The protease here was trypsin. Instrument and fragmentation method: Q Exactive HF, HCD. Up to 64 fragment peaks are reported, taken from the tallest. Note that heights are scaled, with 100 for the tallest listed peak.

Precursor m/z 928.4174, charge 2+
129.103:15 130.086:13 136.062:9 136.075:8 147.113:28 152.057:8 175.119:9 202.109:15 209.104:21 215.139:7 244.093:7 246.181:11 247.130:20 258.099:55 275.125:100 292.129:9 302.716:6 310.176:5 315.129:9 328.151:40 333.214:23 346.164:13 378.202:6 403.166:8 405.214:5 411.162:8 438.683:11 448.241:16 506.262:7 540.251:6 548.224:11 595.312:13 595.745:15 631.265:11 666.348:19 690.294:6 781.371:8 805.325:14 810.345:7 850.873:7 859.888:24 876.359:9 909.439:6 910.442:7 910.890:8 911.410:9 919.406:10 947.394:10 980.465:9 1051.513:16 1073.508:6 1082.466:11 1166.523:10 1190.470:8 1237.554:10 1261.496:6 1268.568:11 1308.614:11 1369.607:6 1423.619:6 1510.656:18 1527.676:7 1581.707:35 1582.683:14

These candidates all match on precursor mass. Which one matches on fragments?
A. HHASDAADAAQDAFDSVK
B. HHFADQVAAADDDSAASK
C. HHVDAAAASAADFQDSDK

A = HHASDAADAAQDAFDSVK. How many b and y ions does each candidate match? 29 for A, 4 for B and 4 for C.

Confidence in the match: confident
Assigned peaks:
| m/z | ion |
|---|---|
| 147.113 | y1 |
| 246.181 | y2 |
| 333.214 | y3 |
| 448.241 | y4 |
| 595.312 | y5 |
| 666.348 | y6 |
| 781.371 | y7 |
| 909.439 | y8 |
| 980.465 | y9 |
| 1051.513 | y10 |
| 1166.523 | y11 |
| 1237.554 | y12 |
| 1308.614 | y13 |
| 1423.619 | y14 |
| 1510.656 | y15 |
| 1581.707 | y16 |
| 859.888 | y17²⁺ |
| 275.125 | b2 |
| 346.164 | b3 |
| 548.224 | b5 |
| 690.294 | b7 |
| 805.325 | b8 |
| 876.359 | b9 |
| 438.683 | b9²⁺ |
| 947.394 | b10 |
| 1190.470 | b12 |
| 595.745 | b12²⁺ |
| 1261.496 | b13 |
| 631.265 | b13²⁺ |
| 129.103 | y1-H2O |
| 130.086 | y1-NH3 |
| 850.873 | y17-H2O²⁺ |
| 328.151 | b3-H2O |
| 247.130 | a2 |
| 919.406 | precursor-H2O²⁺ |
| 209.104 | int(HA) |
| 244.093 | int(QD) |
| 315.129 | int(AQD) |
| 411.162 | int(HASD) |
| 910.442 | y8 iso1 |